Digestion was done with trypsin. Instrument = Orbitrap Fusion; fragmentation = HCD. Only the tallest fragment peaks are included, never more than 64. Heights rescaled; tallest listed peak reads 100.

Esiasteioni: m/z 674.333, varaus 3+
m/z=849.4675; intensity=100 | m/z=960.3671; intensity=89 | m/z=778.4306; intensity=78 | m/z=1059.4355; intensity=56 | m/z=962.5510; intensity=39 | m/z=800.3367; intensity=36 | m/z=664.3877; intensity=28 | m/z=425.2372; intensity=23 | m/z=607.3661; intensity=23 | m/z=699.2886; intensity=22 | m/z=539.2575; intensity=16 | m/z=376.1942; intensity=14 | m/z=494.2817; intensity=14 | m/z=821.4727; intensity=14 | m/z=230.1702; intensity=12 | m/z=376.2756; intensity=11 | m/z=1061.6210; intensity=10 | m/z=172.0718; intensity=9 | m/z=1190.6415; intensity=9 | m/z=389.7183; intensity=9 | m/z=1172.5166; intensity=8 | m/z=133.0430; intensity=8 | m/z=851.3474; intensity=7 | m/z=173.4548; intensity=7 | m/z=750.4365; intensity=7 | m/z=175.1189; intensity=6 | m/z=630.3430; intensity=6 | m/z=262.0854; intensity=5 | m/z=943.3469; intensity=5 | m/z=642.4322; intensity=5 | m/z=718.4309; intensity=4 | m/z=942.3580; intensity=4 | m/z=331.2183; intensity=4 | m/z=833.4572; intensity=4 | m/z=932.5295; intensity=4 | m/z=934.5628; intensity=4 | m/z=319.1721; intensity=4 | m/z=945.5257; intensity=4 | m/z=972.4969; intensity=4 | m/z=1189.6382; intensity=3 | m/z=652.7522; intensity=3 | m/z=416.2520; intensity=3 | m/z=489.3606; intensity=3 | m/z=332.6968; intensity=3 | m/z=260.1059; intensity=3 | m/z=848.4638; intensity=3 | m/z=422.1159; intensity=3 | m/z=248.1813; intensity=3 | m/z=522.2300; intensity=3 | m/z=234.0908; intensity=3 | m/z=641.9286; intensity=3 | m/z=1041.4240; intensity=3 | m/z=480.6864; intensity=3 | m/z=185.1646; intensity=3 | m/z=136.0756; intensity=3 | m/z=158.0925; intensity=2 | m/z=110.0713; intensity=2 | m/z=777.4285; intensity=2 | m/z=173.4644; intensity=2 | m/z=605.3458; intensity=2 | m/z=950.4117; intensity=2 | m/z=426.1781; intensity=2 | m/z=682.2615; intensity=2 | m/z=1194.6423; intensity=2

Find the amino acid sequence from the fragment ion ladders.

Taking the precursor at m/z 674.333 with its charge of 3+, we get a neutral mass of 2019.977 Da.

We read the y series from the C-terminus, starting from water plus a proton (19.018):
y1 175.1189: +156.1011 = R
y3 319.1721: +144.0532 = maybe G + S; order not shown
y4 376.1942: +57.0221 = G
y5 539.2575: +163.0633 = Y
y6 699.2886: +160.0311 = C(+57.02)
y7 800.3367: +101.0481 = T
y8 960.3671: +160.0304 = C(+57.02)
y9 1059.4355: +99.0684 = V
y10 1172.5166: +113.0811 = L/I
The gap from the last y ion to the whole peptide (MH+) is 848.47, which corresponds to a gap, left open

b-ion ladder, read starting at the N-terminus, from a single proton (1.007):
b1 331.2183: +330.2110 = T with the terminal +229.16
b2 494.2817: +163.0634 = Y
b3 607.3661: +113.0844 = L/I
b4 664.3877: +57.0216 = G
b5 778.4306: +114.0429 = N
b6 849.4675: +71.0369 = A
b7 962.5510: +113.0835 = L/I
b8 1061.6210: +99.0700 = V

That gives (tmt)-TYLGNALVC(cam)TC(cam)YG[gap 144.0532]R; these steps do not settle the rest. I and L are not distinguished.

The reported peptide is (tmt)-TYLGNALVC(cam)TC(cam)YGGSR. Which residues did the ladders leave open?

GS accounts for the 144.0532 gap (calc. 144.053).
Whole peptide: calculated 2019.971 Da, measured 2019.977.

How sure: 0.99
Interpreted peaks: 133.04 [imm. C(cam)] | 136.08 [imm. Y] | 158.09 [y1-NH3] | 172.07 [int(GN)] | 175.12 [y1] | 230.17 [whole tag] | 234.09 [int(C(cam)T-CO)] | 260.11 [int(VC(cam))] | 262.09 [int(C(cam)T)] | 319.17 [y3] | 331.22 [b1] | 376.19 [y4] | 422.12 [int(C(cam)TC(cam))] | 480.69 [y8++] | 494.28 [b2] | 522.23 [y5-NH3] | 539.26 [y5] | 607.37 [b3] | 664.39 [b4] | 682.26 [y6-NH3] | 699.29 [y6] | 750.44 [a5] | 778.43 [b5] | 800.34 [y7] | 821.47 [a6] | 849.47 [b6] | 934.56 [a7] | 942.36 [y8-H2O] | 943.35 [y8-NH3] | 945.53 [b7-NH3] | 960.37 [y8] | 962.55 [b7] | 1041.42 [y9-H2O] | 1059.44 [y9] | 1061.62 [b8] | 1172.52 [y10]
Looks chimeric with: (tmt)-WVDINDK(tmt), 2+, precursor 674.39. Ions: 376.28 [y1] | 605.35 [y3] | 630.34 [b3] | 718.43 [y4] | 833.46 [y5] | 932.53 [y6] | 972.50 [b6]